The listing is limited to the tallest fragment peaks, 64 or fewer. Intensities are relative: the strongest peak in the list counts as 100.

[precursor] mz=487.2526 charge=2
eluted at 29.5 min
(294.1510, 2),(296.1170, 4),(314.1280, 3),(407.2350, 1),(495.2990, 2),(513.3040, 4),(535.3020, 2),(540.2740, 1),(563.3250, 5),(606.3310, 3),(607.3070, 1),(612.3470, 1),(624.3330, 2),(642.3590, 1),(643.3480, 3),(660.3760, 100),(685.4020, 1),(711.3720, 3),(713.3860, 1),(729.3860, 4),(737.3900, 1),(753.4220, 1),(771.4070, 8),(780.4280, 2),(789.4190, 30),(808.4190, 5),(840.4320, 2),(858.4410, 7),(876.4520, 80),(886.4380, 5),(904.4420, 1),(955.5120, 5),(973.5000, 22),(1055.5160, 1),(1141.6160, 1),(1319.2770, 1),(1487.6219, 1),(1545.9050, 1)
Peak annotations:
ion	m/z
b3-H2O	296.1170
b3	314.1280
PGRLA internal	495.2990
y5	563.3250
y6-NH3	643.3480
y6	660.3760
b7	737.3900
y7-H2O	771.4070
a8	780.4280
y7	789.4190
b8	808.4190
y8-H2O	858.4410
y8	876.4520
precursor	973.5000
Peptide matches:
  PSEPGRLAF (0.99)
PTMs: none
Mass error: -12.6 ppm
Share of listed intensity explained: 85%
Bonds covered: 6 of 8
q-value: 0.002
Measured neutral mass: 972.491 Da

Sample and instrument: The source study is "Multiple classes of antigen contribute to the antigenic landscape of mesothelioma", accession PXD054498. The sample was prepared from Homo sapiens. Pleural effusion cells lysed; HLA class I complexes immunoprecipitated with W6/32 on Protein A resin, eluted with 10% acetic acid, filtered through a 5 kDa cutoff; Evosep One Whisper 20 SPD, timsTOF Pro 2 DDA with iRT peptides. Recorded for this sample: material: pleural effusion cells; clinical group: epithelioid malignant pleural mesothelioma; extract: HLA class I peptides (W6/32 immunoprecipitation). Take into account that no protease digestion was applied to these peptides. Measurements were performed with Bruker Daltonics timsTOF series as the instrument.